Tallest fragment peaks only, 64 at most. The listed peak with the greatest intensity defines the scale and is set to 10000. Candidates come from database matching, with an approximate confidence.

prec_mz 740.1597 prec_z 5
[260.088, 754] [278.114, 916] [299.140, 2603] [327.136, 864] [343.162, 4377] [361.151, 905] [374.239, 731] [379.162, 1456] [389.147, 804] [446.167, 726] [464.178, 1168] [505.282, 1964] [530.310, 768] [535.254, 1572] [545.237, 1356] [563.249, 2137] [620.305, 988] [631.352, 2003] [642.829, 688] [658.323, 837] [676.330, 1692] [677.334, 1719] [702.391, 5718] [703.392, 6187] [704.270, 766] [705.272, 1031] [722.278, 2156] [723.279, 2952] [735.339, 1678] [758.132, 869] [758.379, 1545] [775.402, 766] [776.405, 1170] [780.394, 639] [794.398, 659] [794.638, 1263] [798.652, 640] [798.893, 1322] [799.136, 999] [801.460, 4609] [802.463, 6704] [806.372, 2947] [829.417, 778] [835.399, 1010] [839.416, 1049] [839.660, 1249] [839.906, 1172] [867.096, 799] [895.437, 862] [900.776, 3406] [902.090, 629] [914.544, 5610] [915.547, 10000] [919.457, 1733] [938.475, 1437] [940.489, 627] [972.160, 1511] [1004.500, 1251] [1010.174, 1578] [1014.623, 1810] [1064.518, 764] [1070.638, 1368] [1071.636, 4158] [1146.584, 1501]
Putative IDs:
1. NDLYYNTITNFSEKDRPENVHGGILADDMGLGK: fairly high, 90%
Molecular formula: C160H246N44O55S; Calculated monoisotopic mass: 3695.7526 Da; Error: +2.6 ppm; Intensity explained: 23%; Bonds covered: 14 of 32; Protein match: Helicase-like transcription factor (HLTF, Q14527); Organism: Homo sapiens; Neutral mass: 3695.762 Da; Residues whose order the peaks leave open: N1-L3, N10-H21, G22-I24, G30-K33
Peaks accounted for:
[260.088, 754] [?] [278.114, 916] [?] [299.140, 2603] [?] [327.136, 864] [?] [343.162, 4377] [b3] [361.151, 905] [internal YNT-H2O] [374.239, 731] [y4] [379.162, 1456] [internal YNT] [389.147, 804] [?] [446.167, 726] [?] [464.178, 1168] [?] [505.282, 1964] [y5] [530.310, 768] [?] [535.254, 1572] [?] [545.237, 1356] [?] [563.249, 2137] [?] [620.305, 988] [y6] [631.352, 2003] [?] [642.829, 688] [?] [658.323, 837] [?] [676.330, 1692] [?] [677.334, 1719] [?] [702.391, 5718] [?] [703.392, 6187] [?] [704.270, 766] [?] [705.272, 1031] [?] [722.278, 2156] [?] [723.279, 2952] [?] [735.339, 1678] [y7] [758.132, 869] [?] [758.379, 1545] [?] [775.402, 766] [?] [776.405, 1170] [?] [780.394, 639] [?] [794.398, 659] [?] [794.638, 1263] [?] [798.652, 640] [?] [798.893, 1322] [?] [799.136, 999] [?] [801.460, 4609] [?] [802.463, 6704] [?] [806.372, 2947] [y8] [829.417, 778] [?] [835.399, 1010] [?] [839.416, 1049] [?] [839.660, 1249] [?] [839.906, 1172] [?] [867.096, 799] [y24+++] [895.437, 862] [?] [900.776, 3406] [y25+++] [902.090, 629] [?] [914.544, 5610] [?] [915.547, 10000] [?] [919.457, 1733] [y9] [938.475, 1437] [y26+++] [940.489, 627] [?] [972.160, 1511] [y27+++] [1004.500, 1251] [?] [1010.174, 1578] [y28+++] [1014.623, 1810] [?] [1064.518, 764] [y29+++] [1070.638, 1368] [?] [1071.636, 4158] [?] [1146.584, 1501] [y12]

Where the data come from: Sampled organism(s): Homo sapiens. Sample details: treatment: SP1 motif DNA; method: label-free; digestion: trypsin and LysC. Protease for the digest: trypsin. Spectra were acquired by HCD fragmentation.